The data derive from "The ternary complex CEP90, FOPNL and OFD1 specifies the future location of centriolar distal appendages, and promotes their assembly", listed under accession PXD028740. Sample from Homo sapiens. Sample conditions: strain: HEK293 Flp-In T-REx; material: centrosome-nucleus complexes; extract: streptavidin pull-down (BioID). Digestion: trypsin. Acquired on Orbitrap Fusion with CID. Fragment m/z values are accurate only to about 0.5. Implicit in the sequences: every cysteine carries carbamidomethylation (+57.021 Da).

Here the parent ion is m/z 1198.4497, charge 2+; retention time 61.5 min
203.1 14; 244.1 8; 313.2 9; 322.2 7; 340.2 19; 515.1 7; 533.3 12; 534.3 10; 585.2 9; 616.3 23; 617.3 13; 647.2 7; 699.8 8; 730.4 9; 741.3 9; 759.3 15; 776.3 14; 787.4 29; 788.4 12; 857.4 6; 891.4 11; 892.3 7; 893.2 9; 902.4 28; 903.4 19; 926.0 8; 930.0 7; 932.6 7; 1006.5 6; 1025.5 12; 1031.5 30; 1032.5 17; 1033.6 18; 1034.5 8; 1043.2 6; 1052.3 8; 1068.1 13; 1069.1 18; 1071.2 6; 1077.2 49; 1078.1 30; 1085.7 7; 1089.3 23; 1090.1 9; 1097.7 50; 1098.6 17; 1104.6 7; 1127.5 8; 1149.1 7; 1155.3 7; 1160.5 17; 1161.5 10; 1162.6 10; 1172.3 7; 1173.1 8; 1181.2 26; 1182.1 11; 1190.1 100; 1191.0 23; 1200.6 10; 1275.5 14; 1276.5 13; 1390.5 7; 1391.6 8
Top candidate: SGVSSDNEDDDDEEDGNYLHPS, 99%
Formula: C94H134N26O48; Error: +0.2 ppm; Protein: Splicing factor, suppressor of white-apricot homolog (SFSWAP, Q12872); Position in protein: 279-300; Neutral mass: 2394.885 Da; Order not shown by the fragments: S1-V3, S5-D6, Y18-L19, P21-S22
Ions assigned:
203.1  y2
244.1  b3
313.2  b4-H2O
322.2  y3-H2O
340.2  y3
515.1  b6-H2O
533.3  b6
616.3  y5
647.2  b7
730.4  y6
759.3  b8-NH3
776.3  b8
787.4  y7
788.4  y7 isotope
891.4  b9
892.3  b9 isotope
902.4  y8
903.4  y8 isotope
932.6  y16 2+
1006.5  b10
1031.5  y9
1032.5  y9 isotope
1033.6  y18 2+
1077.2  y19 2+
1097.7  b20 2+
1160.5  y10
1161.5  y10 isotope
1275.5  y11
1276.5  y11 isotope
1390.5  y12